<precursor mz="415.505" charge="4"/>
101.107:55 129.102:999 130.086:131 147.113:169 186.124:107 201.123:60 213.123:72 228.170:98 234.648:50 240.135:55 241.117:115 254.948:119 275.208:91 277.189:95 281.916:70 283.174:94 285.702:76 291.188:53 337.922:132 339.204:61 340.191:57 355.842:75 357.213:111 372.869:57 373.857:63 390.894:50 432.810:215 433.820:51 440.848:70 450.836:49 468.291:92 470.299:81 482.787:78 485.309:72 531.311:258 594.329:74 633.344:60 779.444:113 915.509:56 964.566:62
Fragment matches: 101.107 -> a1, 129.102 -> y1-H2O, 130.086 -> y1-NH3, 147.113 -> y1, 240.135 -> b2-H2O, 241.117 -> b2-NH3, 275.208 -> y2, 283.174 -> internal PGK, 291.188 -> b5-NH3^2+, 339.204 -> b3-H2O, 340.191 -> b3-NH3, 357.213 -> b3, 468.291 -> internal PGKGK, 470.299 -> internal EVKL, 482.787 -> y9^2+, 485.309 -> b4, 531.311 -> y10^2+, 594.329 -> y5, 779.444 -> y7, 964.566 -> y9
Peptide: KEVKLPGKGKSTMKK
Reliability: almost certain
Modifications: none; Molecular formula: C73H135N21O20S; Share of listed intensity explained: 64%; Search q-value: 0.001; From protein: Heterochromatin protein 1-binding protein 3 (HP1BP3, Q5SSJ5); Location: 533-547; Stretches of unproven order: K1-V3, G7-K8, G9-K10, S11-M13

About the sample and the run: The sample derives from Homo sapiens. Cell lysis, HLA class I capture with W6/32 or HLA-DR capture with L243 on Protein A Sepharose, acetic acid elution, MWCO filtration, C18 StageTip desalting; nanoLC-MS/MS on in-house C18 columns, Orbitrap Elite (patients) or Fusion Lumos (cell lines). Experimental condition: material: peripheral blood mononuclear cells; clinical group: acute myeloid leukemia; extract: HLA-bound peptides (immunoprecipitation). Sample preparation did not include digestion with a protease. The peptide ions were fragmented by HCD.